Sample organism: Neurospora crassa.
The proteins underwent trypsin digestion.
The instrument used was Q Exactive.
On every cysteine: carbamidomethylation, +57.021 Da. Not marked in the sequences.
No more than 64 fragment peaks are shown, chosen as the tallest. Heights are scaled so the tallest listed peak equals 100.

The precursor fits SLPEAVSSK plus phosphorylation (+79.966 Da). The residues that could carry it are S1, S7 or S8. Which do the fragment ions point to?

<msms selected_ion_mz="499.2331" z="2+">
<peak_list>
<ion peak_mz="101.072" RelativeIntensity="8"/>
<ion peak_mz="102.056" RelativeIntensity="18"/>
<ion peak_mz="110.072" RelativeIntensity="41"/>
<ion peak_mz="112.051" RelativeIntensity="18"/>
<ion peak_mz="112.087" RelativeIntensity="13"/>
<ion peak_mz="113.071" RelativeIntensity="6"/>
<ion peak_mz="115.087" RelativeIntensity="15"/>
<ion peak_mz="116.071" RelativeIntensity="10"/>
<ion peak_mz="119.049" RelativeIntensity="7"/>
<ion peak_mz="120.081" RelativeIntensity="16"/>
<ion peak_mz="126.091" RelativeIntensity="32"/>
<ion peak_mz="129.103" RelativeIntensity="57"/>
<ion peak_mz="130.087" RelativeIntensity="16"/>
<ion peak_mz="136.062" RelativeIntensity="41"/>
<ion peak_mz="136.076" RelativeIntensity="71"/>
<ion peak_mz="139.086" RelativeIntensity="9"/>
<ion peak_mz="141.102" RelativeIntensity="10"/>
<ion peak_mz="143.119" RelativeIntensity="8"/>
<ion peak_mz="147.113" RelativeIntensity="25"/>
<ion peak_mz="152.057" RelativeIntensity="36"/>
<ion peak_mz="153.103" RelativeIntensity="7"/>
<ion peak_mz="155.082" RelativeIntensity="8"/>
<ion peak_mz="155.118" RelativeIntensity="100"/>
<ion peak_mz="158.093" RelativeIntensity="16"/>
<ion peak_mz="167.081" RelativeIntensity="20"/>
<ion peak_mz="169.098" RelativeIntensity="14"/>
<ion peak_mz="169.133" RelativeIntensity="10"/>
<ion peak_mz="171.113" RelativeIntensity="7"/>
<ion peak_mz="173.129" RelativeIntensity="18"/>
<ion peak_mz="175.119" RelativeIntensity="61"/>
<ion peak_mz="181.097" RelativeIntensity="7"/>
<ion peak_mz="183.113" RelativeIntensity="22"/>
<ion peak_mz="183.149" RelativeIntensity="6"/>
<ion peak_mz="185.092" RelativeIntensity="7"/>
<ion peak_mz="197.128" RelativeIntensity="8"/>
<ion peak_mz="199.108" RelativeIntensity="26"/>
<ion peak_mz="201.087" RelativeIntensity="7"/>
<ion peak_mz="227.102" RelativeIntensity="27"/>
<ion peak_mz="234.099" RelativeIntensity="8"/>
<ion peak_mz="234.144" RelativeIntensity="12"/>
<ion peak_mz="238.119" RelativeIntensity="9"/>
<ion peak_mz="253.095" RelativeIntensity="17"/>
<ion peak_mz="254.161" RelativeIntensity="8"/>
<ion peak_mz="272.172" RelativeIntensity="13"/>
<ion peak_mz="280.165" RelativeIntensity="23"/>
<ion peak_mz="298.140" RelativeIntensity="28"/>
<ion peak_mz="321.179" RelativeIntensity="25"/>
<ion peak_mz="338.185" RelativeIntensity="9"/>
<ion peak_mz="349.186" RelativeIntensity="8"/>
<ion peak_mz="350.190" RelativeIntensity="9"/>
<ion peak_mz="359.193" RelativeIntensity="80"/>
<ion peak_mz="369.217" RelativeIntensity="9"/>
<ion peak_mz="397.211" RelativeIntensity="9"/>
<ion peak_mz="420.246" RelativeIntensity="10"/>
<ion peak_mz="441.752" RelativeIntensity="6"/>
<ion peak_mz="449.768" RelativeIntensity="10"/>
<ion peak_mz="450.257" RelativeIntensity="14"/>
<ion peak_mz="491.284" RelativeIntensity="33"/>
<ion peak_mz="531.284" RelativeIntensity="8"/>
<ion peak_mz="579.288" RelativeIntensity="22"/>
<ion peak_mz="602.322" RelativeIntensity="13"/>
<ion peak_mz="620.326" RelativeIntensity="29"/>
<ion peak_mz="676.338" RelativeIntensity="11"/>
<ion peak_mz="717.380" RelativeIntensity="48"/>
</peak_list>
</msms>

Compatible with y7^2 at 359.193, y5 at 491.284 and y7 at 717.380: S1. Not compatible: S7. Judged by y7^2 at 359.193, y5 at 491.284 and y7 at 717.380, the fit is to S1 and not to S8. The answer is S1, corresponding to S(+79.97)LPEAVSSK.

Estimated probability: 99%
Ions assigned: y7^2 at 359.193, y1-H2O at 129.103, y7 at 717.380, y5 at 491.284, y6 at 620.326, int(PEA) at 298.140, y1 at 147.113, y3 at 321.179, b3-H3PO4 at 280.165, b2-H3PO4 at 183.113, imm E at 102.056, a2 at 253.095, y1-NH3 at 130.087, y2 at 234.144, y4 at 420.246, y7-H2O^2 at 350.190, int(PEAV) at 397.211